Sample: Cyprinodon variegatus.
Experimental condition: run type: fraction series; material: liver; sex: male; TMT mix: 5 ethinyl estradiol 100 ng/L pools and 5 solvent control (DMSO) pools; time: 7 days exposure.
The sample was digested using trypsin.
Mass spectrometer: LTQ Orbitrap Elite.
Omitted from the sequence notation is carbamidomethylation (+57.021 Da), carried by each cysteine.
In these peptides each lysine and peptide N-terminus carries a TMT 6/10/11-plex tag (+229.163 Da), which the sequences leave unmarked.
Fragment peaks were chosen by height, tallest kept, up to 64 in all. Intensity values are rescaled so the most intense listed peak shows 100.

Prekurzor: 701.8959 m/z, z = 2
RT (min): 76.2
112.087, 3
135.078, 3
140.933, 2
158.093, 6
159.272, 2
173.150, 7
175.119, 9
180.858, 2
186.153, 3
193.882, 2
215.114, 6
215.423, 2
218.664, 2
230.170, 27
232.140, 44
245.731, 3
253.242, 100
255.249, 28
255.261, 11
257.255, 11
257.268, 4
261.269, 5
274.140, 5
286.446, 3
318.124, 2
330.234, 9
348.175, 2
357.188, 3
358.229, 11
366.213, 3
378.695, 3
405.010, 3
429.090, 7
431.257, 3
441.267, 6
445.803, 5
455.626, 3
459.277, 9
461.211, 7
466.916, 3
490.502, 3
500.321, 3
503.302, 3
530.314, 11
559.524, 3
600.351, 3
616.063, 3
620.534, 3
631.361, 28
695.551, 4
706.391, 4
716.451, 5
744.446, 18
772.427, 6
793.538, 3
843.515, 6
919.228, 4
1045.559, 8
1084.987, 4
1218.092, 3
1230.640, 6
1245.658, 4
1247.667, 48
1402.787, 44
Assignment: QTATLVVGGDGR
Estimated probability: 0.99
PTMs: only the fixed ones
Elemental formula: C56[13C]4H104N17[15N]O20
Monoisotopic mass: 1401.7779 Da
Precursor mass error: -0.5 ppm
Share of listed intensity explained: 45%
Bond coverage: 9 of 11
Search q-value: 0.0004
Organism: Cyprinodon variegatus
Neutral mass: 1401.777 Da
Explained peaks:
| m/z | ion |
|---|---|
| 112.087 | R-NH3 immonium |
| 158.093 | y1-NH3 |
| 175.119 | y1 |
| 215.114 | y2-NH3 |
| 230.170 | cleaved tag |
| 232.140 | y2 |
| 274.140 | internal-TAT |
| 330.234 | a1 |
| 358.229 | b1 |
| 441.267 | b2-H2O |
| 459.277 | b2 |
| 461.211 | y5 |
| 530.314 | b3 |
| 631.361 | b4 |
| 716.451 | a5 |
| 744.446 | b5 |
| 772.427 | y8 |
| 843.515 | b6 |
| 1045.559 | y11 |
| 1402.787 | prec |